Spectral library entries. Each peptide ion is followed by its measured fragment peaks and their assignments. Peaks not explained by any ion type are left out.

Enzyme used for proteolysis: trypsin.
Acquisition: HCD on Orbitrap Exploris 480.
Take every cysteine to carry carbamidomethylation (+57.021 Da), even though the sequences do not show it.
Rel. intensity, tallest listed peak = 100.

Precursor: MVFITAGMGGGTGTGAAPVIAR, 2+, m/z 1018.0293
120.080=10% imm(F),
175.119=11% y1,
203.121=11% a2,
231.116=29% b2,
246.155=14% y2,
359.239=11% y3,
378.184=50% b3,
491.268=9% b4,
555.361=40% y5,
592.316=9% b5,
626.398=15% y6,
645.342=8% b6-H2O,
720.373=15% b7,
754.460=16% y8,
855.507=8% y9,
912.525=25% y10,
1013.574=12% y11,
1070.595=21% y12,
1127.614=31% y13,
1184.637=100% y14,
1315.677=27% y15,
1372.700=81% y16,
1443.737=46% y17,
1544.782=52% y18
Certainty: 99%